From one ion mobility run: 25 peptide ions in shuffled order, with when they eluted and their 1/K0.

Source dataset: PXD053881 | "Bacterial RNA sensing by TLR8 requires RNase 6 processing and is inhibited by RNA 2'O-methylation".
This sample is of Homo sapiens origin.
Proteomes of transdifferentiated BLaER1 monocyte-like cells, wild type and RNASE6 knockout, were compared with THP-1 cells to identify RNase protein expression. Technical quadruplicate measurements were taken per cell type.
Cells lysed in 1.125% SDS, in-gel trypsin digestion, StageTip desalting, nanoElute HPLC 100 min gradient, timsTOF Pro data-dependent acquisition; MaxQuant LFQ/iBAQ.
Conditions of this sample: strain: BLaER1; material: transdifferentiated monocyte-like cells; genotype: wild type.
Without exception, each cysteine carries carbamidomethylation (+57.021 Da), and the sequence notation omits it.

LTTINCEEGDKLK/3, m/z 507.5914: 22.3 min, 1/K0 0.784
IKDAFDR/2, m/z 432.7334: 9.2 min, 1/K0 0.772
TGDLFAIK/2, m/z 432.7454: 47.8 min, 1/K0 0.767
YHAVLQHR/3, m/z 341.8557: 5.5 min, 1/K0 0.669
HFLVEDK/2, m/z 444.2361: 13.9 min, 1/K0 0.801
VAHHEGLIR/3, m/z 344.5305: 6.2 min, 1/K0 0.721
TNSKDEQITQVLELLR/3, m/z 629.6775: 81.0 min, 1/K0 0.885
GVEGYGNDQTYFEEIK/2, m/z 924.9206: 60.8 min, 1/K0 1.103
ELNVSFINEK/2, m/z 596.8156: 55.2 min, 1/K0 0.903
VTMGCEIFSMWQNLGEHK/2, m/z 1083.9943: 86.9 min, 1/K0 1.282
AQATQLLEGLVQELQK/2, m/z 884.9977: 90.2 min, 1/K0 1.107
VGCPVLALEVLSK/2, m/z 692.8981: 78.8 min, 1/K0 0.973
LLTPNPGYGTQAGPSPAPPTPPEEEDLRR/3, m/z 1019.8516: 59.3 min, 1/K0 1.057
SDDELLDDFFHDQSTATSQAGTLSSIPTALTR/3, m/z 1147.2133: 88.7 min, 1/K0 1.083
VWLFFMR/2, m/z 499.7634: 86.5 min, 1/K0 0.837
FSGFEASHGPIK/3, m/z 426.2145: 29.6 min, 1/K0 0.743
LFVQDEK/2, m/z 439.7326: 18.2 min, 1/K0 0.796
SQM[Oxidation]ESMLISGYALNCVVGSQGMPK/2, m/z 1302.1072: 81.2 min, 1/K0 1.322
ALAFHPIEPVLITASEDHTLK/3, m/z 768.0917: 72.8 min, 1/K0 1.063
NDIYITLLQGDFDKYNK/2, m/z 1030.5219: 79.9 min, 1/K0 1.216
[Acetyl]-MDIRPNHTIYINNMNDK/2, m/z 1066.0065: 56.9 min, 1/K0 1.209
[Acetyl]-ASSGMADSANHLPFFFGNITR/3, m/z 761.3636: 87.3 min, 1/K0 1.015
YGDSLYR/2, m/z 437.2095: 18.2 min, 1/K0 0.777
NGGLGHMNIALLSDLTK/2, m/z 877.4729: 77.9 min, 1/K0 1.125
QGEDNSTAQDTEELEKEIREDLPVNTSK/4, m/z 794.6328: 74.5 min, 1/K0 0.977